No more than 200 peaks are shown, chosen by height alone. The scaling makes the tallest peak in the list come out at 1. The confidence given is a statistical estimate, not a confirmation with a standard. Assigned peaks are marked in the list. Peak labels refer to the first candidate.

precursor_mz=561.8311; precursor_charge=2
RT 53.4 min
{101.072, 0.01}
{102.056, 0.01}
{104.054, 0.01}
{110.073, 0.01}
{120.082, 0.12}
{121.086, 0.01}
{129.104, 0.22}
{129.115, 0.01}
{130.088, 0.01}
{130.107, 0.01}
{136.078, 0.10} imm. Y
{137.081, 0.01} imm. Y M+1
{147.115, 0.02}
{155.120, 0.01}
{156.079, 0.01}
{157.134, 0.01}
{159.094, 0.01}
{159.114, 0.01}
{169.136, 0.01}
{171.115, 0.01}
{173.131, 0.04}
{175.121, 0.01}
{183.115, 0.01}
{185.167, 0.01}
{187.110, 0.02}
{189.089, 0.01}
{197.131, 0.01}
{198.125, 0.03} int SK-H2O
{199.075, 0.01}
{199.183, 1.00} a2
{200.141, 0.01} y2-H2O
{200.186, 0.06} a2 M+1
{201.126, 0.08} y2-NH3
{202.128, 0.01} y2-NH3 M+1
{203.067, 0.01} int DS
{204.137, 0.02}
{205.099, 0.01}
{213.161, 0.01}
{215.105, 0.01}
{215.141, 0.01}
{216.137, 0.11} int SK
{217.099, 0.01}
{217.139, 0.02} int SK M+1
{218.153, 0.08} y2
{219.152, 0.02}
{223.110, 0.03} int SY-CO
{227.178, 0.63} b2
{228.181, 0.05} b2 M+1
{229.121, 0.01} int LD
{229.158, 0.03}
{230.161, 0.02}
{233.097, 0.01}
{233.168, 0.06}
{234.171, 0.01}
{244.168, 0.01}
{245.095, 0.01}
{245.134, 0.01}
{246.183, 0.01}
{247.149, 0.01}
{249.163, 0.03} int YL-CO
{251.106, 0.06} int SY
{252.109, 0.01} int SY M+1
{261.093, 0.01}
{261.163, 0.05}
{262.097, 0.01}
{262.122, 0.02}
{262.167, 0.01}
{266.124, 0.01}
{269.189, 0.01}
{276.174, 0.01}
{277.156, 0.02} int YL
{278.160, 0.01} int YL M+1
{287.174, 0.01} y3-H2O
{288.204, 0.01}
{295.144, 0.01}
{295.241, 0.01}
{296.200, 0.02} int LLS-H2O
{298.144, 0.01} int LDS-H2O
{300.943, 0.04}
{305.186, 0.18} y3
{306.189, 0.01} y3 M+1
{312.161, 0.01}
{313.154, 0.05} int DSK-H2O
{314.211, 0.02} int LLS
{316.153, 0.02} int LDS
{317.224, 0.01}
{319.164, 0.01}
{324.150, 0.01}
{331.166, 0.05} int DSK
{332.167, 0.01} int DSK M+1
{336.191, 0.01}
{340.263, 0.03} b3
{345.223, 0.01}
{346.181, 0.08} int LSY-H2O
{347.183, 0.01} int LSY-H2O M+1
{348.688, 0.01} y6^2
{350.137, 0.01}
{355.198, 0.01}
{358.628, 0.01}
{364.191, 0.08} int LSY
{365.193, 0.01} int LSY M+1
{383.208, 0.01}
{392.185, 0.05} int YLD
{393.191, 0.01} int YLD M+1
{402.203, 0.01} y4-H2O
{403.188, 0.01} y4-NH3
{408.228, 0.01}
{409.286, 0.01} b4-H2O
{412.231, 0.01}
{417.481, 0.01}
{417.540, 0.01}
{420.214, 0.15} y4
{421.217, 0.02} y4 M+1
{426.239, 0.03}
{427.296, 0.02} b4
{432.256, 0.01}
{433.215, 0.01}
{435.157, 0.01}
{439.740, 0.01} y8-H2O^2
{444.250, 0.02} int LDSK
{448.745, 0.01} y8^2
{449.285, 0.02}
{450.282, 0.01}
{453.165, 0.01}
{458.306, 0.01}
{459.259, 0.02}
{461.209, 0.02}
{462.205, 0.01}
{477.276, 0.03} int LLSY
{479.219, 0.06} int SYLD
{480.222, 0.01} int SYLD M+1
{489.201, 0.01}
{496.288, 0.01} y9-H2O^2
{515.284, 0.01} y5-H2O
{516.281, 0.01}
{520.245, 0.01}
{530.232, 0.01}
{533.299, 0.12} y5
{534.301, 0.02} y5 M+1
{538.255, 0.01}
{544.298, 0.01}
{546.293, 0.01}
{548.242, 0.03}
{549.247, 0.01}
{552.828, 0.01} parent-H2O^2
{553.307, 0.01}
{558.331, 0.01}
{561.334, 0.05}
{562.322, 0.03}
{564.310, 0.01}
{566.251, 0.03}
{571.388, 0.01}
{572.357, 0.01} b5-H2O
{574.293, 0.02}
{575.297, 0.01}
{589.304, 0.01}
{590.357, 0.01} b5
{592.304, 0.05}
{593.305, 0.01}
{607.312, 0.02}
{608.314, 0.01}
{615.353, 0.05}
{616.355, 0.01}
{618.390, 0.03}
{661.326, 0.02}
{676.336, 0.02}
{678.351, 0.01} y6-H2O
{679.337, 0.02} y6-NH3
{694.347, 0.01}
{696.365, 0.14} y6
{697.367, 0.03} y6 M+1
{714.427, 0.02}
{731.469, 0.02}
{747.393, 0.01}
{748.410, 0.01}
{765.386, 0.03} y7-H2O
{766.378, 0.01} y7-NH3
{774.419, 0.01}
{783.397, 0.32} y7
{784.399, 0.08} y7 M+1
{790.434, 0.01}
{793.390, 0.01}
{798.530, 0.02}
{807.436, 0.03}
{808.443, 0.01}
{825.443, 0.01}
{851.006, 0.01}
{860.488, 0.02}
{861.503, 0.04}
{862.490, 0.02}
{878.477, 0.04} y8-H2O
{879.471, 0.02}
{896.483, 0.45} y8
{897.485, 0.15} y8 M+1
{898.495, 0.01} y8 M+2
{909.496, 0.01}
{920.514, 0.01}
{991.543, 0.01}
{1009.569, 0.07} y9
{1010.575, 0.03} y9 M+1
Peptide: LLLSYLDSKA
Confidence: 0.99
Other candidates: none
Mods: none
Chemical formula: C52H87N11O16
Theoretical neutral mass: 1121.6332 Da
Precursor mass error: +12.8 ppm
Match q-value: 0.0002
Neutral mass: 1121.648 Da
Stretches of unproven order: K9-A10

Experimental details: Sample details: material: bacterial cells; medium: meat simulation medium; time: exponential growth phase. The proteins underwent trypsin digestion. Instrument used: Q Exactive HF-X. Fragmentation used: HCD.